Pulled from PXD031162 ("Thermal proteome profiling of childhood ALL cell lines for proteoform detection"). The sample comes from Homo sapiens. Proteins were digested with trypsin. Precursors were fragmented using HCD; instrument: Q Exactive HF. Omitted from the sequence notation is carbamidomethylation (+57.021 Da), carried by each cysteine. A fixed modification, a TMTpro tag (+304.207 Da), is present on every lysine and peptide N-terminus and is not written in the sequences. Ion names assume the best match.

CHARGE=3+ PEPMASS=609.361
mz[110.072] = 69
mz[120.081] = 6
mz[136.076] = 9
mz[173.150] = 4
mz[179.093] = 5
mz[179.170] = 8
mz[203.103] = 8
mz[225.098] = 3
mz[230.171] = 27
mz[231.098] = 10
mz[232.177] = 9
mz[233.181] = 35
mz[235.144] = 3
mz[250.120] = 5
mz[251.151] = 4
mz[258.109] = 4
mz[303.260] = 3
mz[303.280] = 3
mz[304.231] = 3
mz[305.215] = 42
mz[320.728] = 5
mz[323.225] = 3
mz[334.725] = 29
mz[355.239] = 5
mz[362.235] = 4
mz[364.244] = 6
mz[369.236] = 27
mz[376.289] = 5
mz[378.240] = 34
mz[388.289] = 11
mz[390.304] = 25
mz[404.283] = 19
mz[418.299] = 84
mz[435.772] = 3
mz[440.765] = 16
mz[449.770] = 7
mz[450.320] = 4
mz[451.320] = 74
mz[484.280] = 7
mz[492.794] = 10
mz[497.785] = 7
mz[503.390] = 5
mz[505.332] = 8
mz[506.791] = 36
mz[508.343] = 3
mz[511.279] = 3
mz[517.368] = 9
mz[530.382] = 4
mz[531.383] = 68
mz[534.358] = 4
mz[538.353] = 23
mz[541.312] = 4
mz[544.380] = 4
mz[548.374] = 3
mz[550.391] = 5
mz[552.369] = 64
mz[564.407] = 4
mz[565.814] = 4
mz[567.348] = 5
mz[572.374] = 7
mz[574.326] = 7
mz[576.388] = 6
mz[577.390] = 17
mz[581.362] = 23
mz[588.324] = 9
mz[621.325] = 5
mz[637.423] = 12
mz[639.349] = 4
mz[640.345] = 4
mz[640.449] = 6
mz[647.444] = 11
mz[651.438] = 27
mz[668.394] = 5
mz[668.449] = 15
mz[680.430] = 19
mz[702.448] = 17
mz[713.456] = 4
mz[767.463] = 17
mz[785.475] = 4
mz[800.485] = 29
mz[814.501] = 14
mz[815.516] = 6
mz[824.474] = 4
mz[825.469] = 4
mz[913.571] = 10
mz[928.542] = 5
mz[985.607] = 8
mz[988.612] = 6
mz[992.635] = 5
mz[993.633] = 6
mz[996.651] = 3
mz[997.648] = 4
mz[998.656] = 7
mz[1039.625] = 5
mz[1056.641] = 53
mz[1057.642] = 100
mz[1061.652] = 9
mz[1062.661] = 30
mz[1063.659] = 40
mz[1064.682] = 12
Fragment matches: y1 +K = 451.320, y2 +T = 552.369, y3 +V = 651.438, y4 +Y = 814.501, y5 +N = 928.542, b1 +L = 418.299, b2 +L = 531.383, b3 +H = 668.449, b3++ = 334.725, b4++ +S = 378.240, b5++ +E(me) = 449.770, b6++ +N = 506.791, b7++ +Y = 588.324, y2-H2O = 534.358, y8-H2O++ = 639.349, b4-H2O++ = 369.236, b5-H2O++ = 440.765, b6-H2O++ = 497.785, a1 = 390.304, a2 = 503.390, a3 = 640.449, int SE(me)-CO = 203.103, int HS = 225.098, int SE(me) = 231.098, int LH = 251.151, int E(me)N = 258.109, H immonium = 110.072, Y immonium = 136.076, whole tag = 305.215
Likeliest peptide: LLHSE(me)NYVTK - 90%
Molecular formula: C71[13C]14H138N16[15N]4O23
Monoisotopic mass: 1825.0595 Da
Cleavages seen: 9 of 9
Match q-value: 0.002
Neutral mass: 1825.061 Da